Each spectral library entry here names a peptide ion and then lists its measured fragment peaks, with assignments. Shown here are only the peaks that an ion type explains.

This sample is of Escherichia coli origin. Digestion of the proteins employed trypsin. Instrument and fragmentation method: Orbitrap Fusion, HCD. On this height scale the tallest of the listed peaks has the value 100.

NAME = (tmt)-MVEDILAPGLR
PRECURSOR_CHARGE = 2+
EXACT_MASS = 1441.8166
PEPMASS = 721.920
[155.081,10] (internal PG)
[158.092,11] (y1-NH3)
[175.119,43] (y1)
[226.118,5] (internal APG)
[268.165,16] (internal PGL)
[271.175,5] (y2-NH3)
[328.197,8] (y3-NH3)
[333.222,22] (a1)
[361.216,50] (b1)
[425.250,69] (y4-NH3)
[432.290,10] (a2)
[442.276,24] (y4)
[460.284,18] (b2)
[496.287,11] (y5-NH3)
[513.314,15] (y5)
[589.327,15] (b3)
[626.398,12] (y6)
[704.354,100] (b4)
[712.911,15] (parent-H2O²⁺)
[739.481,84] (y7)
[817.438,58] (b5)
[854.508,18] (y8)
[902.528,5] (a6)
[930.521,49] (b6)
[983.551,23] (y9)
[1001.558,48] (b7)
[1082.619,43] (y10)
Estimated confidence: confident

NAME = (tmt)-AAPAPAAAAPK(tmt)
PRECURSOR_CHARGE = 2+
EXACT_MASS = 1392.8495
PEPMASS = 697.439
[141.102,3] (internal AP-CO)
[169.097,6] (internal AP)
[240.134,8] (internal APA)
[273.218,15] (a1)
[301.213,44] (b1)
[311.171,10] (internal APAA)
[337.187,5] (internal APAP)
[344.256,22] (a2)
[372.250,63] (b2)
[376.282,11] (y1)
[408.224,5] (internal PAPAA)
[427.771,6] (y7²⁺)
[469.303,8] (b3)
[473.334,100] (y2)
[512.345,12] (a4)
[540.340,29] (b4)
[544.372,23] (y3)
[547.335,2] (y10²⁺)
[615.409,14] (y4)
[680.435,3] (a6)
[686.445,11] (y5)
[688.432,2] (parent-H2O²⁺)
[708.430,8] (b6)
[751.472,3] (a7)
[757.483,5] (y6)
[779.467,11] (b7)
[822.509,3] (a8)
[850.504,18] (b8)
[854.535,31] (y7)
[893.546,3] (a9)
[921.540,22] (b9)
[925.572,6] (y8)
[1022.624,27] (y9)
[1093.661,8] (y10)
Estimated confidence: confident